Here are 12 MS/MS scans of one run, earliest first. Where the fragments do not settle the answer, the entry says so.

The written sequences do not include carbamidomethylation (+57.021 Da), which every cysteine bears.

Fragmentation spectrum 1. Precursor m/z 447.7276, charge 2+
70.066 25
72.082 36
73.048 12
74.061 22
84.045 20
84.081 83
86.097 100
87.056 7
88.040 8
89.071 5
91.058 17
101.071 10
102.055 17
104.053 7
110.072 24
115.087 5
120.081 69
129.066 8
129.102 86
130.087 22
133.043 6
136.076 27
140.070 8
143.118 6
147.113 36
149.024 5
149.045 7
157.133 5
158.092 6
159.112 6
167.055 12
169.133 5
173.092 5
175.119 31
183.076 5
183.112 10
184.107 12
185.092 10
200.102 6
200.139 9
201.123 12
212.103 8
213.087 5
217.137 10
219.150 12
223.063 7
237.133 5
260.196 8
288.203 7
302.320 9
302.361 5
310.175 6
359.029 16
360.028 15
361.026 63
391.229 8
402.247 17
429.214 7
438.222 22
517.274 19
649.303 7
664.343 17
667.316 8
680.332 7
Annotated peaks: {"y1 +R": 175.12, "y2 +I": 288.20, "y3 +N": 402.25, "y4 +D": 517.27, "y5 +F": 664.34, "y1-NH3": 158.09, "b2-H2O": 212.10, "b2-NH3": 213.09, "a1": 101.07, "parent-H2O^2+": 438.22, "imm. T": 74.06, "imm. Q-NH3": 84.05, "imm. L/I": 86.10, "imm. N": 87.06, "imm. D": 88.04, "imm. F": 120.08}
Best match: QTFDNIR picked at isotope +1
Confidence in the match: 90%
Explained intensity: 34% | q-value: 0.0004

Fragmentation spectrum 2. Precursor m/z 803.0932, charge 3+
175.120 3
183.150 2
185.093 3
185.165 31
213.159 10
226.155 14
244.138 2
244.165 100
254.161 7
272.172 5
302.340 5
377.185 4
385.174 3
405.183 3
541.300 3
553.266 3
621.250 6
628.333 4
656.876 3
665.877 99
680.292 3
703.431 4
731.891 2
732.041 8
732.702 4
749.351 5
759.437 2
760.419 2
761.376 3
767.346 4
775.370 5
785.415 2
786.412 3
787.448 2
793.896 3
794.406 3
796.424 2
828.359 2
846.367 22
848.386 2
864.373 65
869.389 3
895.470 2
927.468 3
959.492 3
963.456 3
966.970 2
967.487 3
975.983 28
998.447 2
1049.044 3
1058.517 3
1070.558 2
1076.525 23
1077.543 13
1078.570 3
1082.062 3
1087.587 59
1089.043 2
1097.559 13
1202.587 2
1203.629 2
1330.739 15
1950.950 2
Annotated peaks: {"y2 +PK": 244.17, "y6": 628.33, "y8 +PA": 796.42, "y13": 1330.74, "y13^2+": 665.88, "y15^2+ +KD": 787.45, "y17^2+ +TD": 895.47, "y20^2+ +SGY": 1049.04, "y21^2+ +P": 1097.56, "y21^3+": 732.04, "b2 +IV": 213.16, "b10": 1076.53, "b21^2+": 1082.06, "y2-H2O": 226.16, "y13-H2O^2+": 656.88, "y21-NH3^2+": 1089.04, "b10-H2O": 1058.52, "a2": 185.17, "parent^2+": 1203.63, "internal-PS": 185.09, "internal-PR": 254.16, "internal-PATD": 385.17, "internal-PSGYTD": 621.25}
Best match: IVPSGYTDKDPRPLAPAPATDPK picked at isotope +1
Confidence in the match: 90%
Explained intensity: 55% | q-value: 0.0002

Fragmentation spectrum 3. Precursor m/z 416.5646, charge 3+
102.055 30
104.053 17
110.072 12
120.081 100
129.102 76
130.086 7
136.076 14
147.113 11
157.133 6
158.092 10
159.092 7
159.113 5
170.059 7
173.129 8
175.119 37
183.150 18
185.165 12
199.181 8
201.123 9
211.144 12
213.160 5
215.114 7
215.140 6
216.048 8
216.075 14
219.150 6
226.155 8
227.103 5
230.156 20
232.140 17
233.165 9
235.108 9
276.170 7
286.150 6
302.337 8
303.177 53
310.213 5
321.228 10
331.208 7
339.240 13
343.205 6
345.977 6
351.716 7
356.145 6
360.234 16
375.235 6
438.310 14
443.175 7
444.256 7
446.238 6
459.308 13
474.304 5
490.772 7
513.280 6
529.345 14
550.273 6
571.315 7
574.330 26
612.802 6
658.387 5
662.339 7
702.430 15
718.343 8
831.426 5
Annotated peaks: {"y1 +R": 175.12, "y2 +G": 232.14, "y3 +A": 303.18, "y5 +LI": 529.35, "y6 +E": 658.39, "b2 +FK": 276.17, "b6": 718.34, "b7 +L": 831.43, "y1-NH3": 158.09, "y2-NH3": 215.11, "y3-NH3": 286.15, "internal-PEE": 356.15, "internal-SPEE": 443.18, "imm. E": 102.06, "imm. F": 120.08}
Best match: FKSPEELIAGR picked at isotope +1
Confidence in the match: 98%
Explained intensity: 37% | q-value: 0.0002

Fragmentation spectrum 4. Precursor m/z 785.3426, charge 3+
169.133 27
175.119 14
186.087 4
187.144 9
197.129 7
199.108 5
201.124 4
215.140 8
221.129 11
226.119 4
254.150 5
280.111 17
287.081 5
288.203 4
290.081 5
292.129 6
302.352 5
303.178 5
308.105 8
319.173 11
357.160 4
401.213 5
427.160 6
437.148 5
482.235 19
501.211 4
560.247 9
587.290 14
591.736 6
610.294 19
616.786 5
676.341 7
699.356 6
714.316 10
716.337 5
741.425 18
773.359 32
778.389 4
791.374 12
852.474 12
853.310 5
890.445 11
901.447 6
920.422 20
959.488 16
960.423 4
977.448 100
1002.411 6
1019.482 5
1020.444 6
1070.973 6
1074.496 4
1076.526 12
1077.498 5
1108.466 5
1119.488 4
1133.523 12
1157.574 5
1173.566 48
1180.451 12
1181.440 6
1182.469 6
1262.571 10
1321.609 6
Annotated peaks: {"y1 +R": 175.12, "y3 +SG": 319.17, "y4 +Y": 482.24, "y5 +Q": 610.29, "y6 +Y": 773.36, "y7 +F": 920.42, "y8 +G": 977.45, "y9 +V": 1076.53, "y10 +P": 1173.57, "b4": 401.21, "b5 +W": 587.29, "b6 +E": 716.34, "b10": 1180.45, "y8-NH3": 960.42, "b2-NH3": 199.11, "b9-H2O": 1002.41, "internal-PV-CO": 169.13, "internal-NA": 186.09, "internal-PV": 197.13, "internal-PVG": 254.15, "internal-EC": 290.08, "internal-YQ": 292.13, "internal-CPV": 357.16, "internal-NAWE": 501.21}
Best match: SKNAWECGSCPVGFYQYSGR picked at isotope +1
Confidence in the match: 99%
Explained intensity: 57% | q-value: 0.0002

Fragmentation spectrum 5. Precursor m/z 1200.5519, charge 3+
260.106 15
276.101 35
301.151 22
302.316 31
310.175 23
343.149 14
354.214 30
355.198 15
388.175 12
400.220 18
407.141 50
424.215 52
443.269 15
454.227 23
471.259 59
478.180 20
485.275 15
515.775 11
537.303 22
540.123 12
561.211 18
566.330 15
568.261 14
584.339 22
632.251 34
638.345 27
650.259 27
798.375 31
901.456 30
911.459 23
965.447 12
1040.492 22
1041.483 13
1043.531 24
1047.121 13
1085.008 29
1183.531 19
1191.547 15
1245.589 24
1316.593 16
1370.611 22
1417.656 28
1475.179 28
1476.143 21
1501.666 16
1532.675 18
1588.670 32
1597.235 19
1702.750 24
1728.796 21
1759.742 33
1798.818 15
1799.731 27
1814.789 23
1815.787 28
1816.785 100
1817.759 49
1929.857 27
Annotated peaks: {"y9": 901.46, "y11 +AA": 1043.53, "y13 +SD": 1245.59, "y15 +TA": 1417.66, "y16 +D": 1532.68, "y18 +PV": 1728.80, "y29^2+": 1475.18, "b2 +MQ": 260.11, "b3 +M(ox)": 407.14, "b4 +A": 478.18, "b6 +TA": 650.26, "y3-H2O": 355.20, "y30-H2O^2+": 1501.67, "b5-H2O": 561.21, "b6-H2O": 632.25, "internal-AASA": 301.15}
Best match: MQM(ox)ATAPTNPEPHGVEYPVDTASDAASAAAEVEPK picked at isotope +1
Confidence in the match: 45%
Other contenders: M(ox)QMATAPTNPEPHGVEYPVDTASDAASAAAEVEPK picked at isotope +1 - 45%

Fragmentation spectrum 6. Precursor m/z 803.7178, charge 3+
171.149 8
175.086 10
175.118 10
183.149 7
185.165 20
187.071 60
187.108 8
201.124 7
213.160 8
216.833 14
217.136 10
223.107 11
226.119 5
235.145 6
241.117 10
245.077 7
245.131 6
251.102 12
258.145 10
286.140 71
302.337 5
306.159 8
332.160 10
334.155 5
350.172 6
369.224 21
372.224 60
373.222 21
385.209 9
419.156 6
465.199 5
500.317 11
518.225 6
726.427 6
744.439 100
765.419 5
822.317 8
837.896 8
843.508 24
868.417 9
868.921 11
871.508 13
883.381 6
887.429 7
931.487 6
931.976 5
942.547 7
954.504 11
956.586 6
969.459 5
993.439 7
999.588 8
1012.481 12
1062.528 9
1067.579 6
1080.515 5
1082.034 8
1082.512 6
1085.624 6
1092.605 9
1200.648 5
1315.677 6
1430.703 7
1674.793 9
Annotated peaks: {"y4": 372.22, "y5 +K": 500.32, "y7 +PF": 744.44, "y8 +V": 843.51, "y9 +I": 956.59, "y10 +E": 1085.62, "y11 +D": 1200.65, "y12 +D": 1315.68, "y13 +D": 1430.70, "y15 +DE": 1674.79, "y15^2+": 837.90, "y16^2+ +V": 887.43, "y18^2+ +SY": 1012.48, "b2 +DA": 187.07, "b3 +V": 286.14, "b4 +V": 385.21, "y2-NH3": 201.12, "a3": 258.15, "internal-IV-CO": 185.17, "internal-VS": 187.11, "internal-IV": 213.16, "internal-SY-CO": 223.11, "internal-PGA": 226.12, "internal-DE": 245.08, "internal-PF": 245.13, "internal-SY": 251.10, "internal-VSY-H2O": 332.16, "internal-VSY": 350.17, "internal-PFK": 373.22, "internal-SYVD": 465.20}
Best match: DAVVSYVDEDDDEIVPFKPGAK picked at isotope +1
Confidence in the match: 90%
Explained intensity: 66%

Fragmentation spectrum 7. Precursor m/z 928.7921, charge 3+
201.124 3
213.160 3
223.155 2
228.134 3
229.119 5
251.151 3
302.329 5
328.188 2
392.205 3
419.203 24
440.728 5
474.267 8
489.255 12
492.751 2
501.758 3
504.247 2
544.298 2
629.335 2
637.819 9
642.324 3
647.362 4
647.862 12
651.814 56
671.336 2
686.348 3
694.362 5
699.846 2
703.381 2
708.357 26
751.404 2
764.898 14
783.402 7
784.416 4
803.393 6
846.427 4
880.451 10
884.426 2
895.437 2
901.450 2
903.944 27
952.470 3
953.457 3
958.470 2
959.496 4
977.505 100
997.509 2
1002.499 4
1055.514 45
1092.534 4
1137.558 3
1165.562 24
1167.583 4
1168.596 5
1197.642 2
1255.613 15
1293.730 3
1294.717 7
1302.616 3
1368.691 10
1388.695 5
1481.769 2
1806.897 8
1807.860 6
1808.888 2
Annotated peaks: {"y4": 474.27, "y6 +PD": 686.35, "y7 +P": 783.40, "y7^2+": 392.21, "y8 +P": 880.45, "y8^2+": 440.73, "y9 +P": 977.51, "y9^2+": 489.26, "y10 +D": 1092.53, "y12 +IY": 1368.69, "y13 +I": 1481.77, "b3 +RFD": 419.20, "b5 +PI": 629.34, "b8 +TGN": 901.45, "b9 +T": 1002.50, "b9^2+": 501.76, "b10 +Y": 1165.56, "b11 +H": 1302.62, "b11^2+": 651.81, "b12^2+ +I": 708.36, "b13^2+ +I": 764.90, "b14^2+ +Y": 846.43, "b15 +D": 1806.90, "b15^2+": 903.94, "b16^2+ +P": 952.47, "y9-H2O": 959.50, "b8-NH3": 884.43, "b9-H2O^2+": 492.75, "b12-NH3^2+": 699.85, "b15-NH3^2+": 895.44, "internal-DI-CO": 201.12, "internal-HI-CO": 223.16, "internal-DI": 229.12, "internal-HI": 251.15, "internal-PPPPD": 504.25}
Best match: RFDPITGNTYHIIYDPPPPDIADR picked at isotope +1
Confidence in the match: 90%
Explained intensity: 70% | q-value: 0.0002

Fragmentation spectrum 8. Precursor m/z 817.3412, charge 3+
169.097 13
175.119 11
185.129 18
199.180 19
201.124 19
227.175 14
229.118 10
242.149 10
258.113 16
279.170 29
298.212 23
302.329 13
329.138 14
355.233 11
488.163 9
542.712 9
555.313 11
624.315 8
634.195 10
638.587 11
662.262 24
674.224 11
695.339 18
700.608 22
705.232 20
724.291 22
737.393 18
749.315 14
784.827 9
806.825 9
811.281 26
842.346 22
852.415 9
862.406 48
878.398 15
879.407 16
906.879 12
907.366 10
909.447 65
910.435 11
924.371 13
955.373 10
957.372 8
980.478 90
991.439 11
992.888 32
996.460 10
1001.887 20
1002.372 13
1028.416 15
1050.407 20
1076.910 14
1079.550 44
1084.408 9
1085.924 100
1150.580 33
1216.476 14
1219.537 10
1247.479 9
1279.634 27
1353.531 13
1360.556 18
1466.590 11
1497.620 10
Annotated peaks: {"y2 +LF": 279.17, "b2 +AP": 169.10, "b6": 705.23, "b8 +LH": 955.37, "b9 +E": 1084.41, "b9^2+": 542.71, "b10 +Y": 1247.48, "b11 +L": 1360.56, "b12 +H": 1497.62, "b12^2+": 749.32, "b13^2+ +A": 784.83, "b14^2+ +D": 842.35, "b17^2+ +EGD": 992.89, "b18^2+ +A": 1028.42, "b19^2+ +D": 1085.92, "b19-H2O^2+": 1076.91, "internal-PCCTD": 634.20}
Best match: APCCTDLHEYLHADEGDADLF picked at isotope +1
Confidence in the match: 99%
Explained intensity: 28% | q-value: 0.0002

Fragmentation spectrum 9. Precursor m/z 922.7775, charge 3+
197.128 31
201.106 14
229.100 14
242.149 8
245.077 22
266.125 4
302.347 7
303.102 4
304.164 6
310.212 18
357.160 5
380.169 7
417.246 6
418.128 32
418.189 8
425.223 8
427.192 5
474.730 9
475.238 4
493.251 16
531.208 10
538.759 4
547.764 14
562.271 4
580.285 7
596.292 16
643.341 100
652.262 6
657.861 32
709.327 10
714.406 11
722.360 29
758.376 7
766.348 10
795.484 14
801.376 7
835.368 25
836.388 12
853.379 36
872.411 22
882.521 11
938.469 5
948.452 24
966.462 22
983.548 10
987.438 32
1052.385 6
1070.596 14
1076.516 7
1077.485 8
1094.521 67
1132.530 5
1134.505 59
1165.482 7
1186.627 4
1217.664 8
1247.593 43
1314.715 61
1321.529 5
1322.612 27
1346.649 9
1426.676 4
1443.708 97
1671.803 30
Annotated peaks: {"y2 +ER": 304.16, "y3 +L": 417.25, "y5 +PE": 643.34, "y6 +D": 758.38, "y7 +N": 872.41, "y8 +D": 987.44, "y9 +F": 1134.51, "y10 +L": 1247.59, "y11 +V": 1346.65, "y12 +P": 1443.71, "y12^2+": 722.36, "y14 +PM": 1671.80, "b3 +AGH": 266.13, "b4 +N": 380.17, "b5 +L": 493.25, "b6 +S": 580.29, "b7 +E": 709.33, "b8 +G": 766.35, "b9 +S": 853.38, "b9^2+": 427.19, "b10 +I": 966.46, "b11 +Q": 1094.52, "b11^2+": 547.76, "b12^2+ +P": 596.29, "b13 +M": 1322.61, "y12-NH3": 1426.68, "b5-H2O": 475.24, "b6-H2O": 562.27, "b9-H2O": 835.37, "b9-H2O^2+": 418.19, "b10-H2O": 948.45, "b10-H2O^2+": 474.73, "b11-H2O": 1076.52, "b11-NH3": 1077.49, "b11-H2O^2+": 538.76, "a10": 938.47, "internal-PV": 197.13, "internal-PM-CO": 201.11, "internal-PM": 229.10, "internal-IQ": 242.15, "internal-PVL": 310.21, "internal-QPM": 357.16, "internal-PMPV": 425.22}
Best match: AGHNLSEGSIQPMPVLFDNDPELER picked at isotope +1
Confidence in the match: 99%
Explained intensity: 75% | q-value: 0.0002

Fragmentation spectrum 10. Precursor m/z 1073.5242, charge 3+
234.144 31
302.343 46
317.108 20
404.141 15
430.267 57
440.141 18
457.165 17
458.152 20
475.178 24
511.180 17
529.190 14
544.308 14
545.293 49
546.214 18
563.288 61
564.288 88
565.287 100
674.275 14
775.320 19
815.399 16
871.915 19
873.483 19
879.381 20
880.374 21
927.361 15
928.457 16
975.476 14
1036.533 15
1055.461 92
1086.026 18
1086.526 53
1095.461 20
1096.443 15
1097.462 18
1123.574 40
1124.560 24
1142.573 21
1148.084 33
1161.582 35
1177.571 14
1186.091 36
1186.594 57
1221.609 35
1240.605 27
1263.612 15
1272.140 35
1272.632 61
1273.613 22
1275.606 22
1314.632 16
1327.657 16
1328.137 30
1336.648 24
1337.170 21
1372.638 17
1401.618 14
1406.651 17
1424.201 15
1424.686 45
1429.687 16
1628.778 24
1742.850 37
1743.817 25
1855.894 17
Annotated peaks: {"y2 +SK": 234.14, "y4 +PV": 430.27, "y5 +N": 544.31, "y8 +SNK": 873.48, "y9 +Y": 1036.53, "y10 +S": 1123.57, "y13 +SDV": 1424.69, "y15 +GF": 1628.78, "y16 +N": 1742.85, "y16^2+": 871.92, "y17 +I": 1855.89, "y17^2+": 928.46, "y20^2+ +SDI": 1086.03, "y21^2+ +L": 1142.57, "y22^2+ +S": 1186.09, "y23^2+ +A": 1221.61, "y24^2+ +T": 1272.14, "b5": 475.18, "b6 +A": 546.21, "b7 +Q": 674.28, "b8 +T": 775.32, "y22-NH3^2+": 1177.57, "y24-NH3^2+": 1263.61, "y25-NH3^2+": 1327.66, "b5-H2O": 457.17, "b5-NH3": 458.15, "b6-NH3": 529.19, "b26-H2O^2+": 1328.14, "internal-SND": 317.11, "internal-SSND": 404.14, "y20^2+ 13C": 1086.53, "y22^2+ 13C": 1186.59, "y24^2+ 13C": 1272.63}
Best match: ASSNDAQTASLSDIINGFSDVSYSNKNPVSK picked at isotope +2
Confidence in the match: 90%
Explained intensity: 49% | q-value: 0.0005

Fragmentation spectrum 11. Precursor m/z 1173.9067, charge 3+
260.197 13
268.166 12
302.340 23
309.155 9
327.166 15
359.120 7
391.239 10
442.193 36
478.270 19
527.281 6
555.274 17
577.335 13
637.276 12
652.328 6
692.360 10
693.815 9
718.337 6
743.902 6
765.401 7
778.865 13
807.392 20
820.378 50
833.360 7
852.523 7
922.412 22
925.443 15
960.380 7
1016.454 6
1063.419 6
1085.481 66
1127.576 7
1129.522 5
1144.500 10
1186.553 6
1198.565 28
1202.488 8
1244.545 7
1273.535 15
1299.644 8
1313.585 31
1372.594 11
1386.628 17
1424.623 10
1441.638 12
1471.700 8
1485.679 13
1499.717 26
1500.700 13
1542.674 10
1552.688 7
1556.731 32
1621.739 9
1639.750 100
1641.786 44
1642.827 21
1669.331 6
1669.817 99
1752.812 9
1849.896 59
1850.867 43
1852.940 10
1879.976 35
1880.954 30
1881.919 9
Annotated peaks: {"y2 +IK": 260.20, "y3 +M": 391.24, "y4 +S": 478.27, "y5 +V": 577.34, "y6 +D": 692.36, "y7 +D": 807.39, "y8 +D": 922.41, "y9 +Y": 1085.48, "y10 +I": 1198.57, "y11 +D": 1313.59, "y12 +Q": 1441.64, "y13 +T": 1542.67, "y14 +P": 1639.75, "y14^2+": 820.38, "y15 +L": 1752.81, "y16 +P": 1849.90, "y16^2+": 925.44, "b11": 1144.50, "b12 +E": 1273.54, "b12^2+": 637.28, "b13 +L": 1386.63, "b13^2+": 693.82, "b14 +L": 1499.72, "b15 +G": 1556.73, "b15^2+": 778.87, "b16 +L": 1669.82, "b18 +PL": 1879.98, "b27^2+": 1471.70, "y12-NH3": 1424.62, "y14-H2O": 1621.74, "internal-GLP": 268.17, "internal-PTQ-H2O": 309.16, "internal-PTQ": 327.17, "internal-ADGD": 359.12, "internal-PTQD": 442.19, "internal-PTQDI": 555.27, "internal-PLPTQD": 652.33, "internal-PTQDIY": 718.34}
Best match: AIADGDCDGLRELLGLPLPTQDIYDDDVSMIK picked at isotope +1
Confidence in the match: 99%
Explained intensity: 73% | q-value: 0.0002

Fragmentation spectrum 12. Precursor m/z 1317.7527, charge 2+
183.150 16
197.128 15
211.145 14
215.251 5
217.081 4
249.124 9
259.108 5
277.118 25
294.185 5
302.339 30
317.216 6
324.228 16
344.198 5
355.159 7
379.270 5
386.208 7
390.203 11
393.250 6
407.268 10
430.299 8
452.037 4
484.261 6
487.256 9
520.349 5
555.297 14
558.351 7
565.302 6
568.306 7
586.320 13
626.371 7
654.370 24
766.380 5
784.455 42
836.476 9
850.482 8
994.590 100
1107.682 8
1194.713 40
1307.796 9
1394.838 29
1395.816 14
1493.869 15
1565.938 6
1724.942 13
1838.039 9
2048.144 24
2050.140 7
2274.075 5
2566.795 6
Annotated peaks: {"y3 +GIK": 317.22, "y4 +I": 430.30, "y5 +Q": 558.35, "y7 +PE": 784.46, "y9 +PL": 994.59, "y10 +I": 1107.68, "y11 +S": 1194.71, "y12 +I": 1307.80, "y13 +S": 1394.84, "y14 +V": 1493.87, "y16 +CA": 1724.94, "y17 +I": 1838.04, "y19 +PI": 2048.14, "b2 +EF": 277.12, "b3 +L": 390.20, "b4 +P": 487.26, "b5 +V": 586.32, "b2-H2O": 259.11, "b5-H2O": 568.31, "a2": 249.12, "internal-LP-CO": 183.15, "internal-PV": 197.13, "internal-LP": 211.15, "internal-PII": 324.23, "internal-PEQ": 355.16, "internal-PIIC": 484.26, "internal-PVPII": 520.35, "internal-PIICA": 555.30}
Best match: EFLPVPIICAVSISIPLPEQIGIK picked at isotope +1
Confidence in the match: 99%
Explained intensity: 73% | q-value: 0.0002

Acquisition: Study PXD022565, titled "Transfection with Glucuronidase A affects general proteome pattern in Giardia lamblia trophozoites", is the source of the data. The sample under study is from Giardia duodenalis assemblage B. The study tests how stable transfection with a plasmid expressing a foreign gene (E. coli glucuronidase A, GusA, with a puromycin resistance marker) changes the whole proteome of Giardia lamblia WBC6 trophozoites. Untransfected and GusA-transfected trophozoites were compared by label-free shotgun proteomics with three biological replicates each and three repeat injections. Conditions of this sample: strain: WBC6; material: trophozoites; genotype: wild type (untransfected); medium: modified TYI-S-33. Protein digestion was performed with trypsin. Recorded with HCD fragmentation (instrument: Q Exactive HF).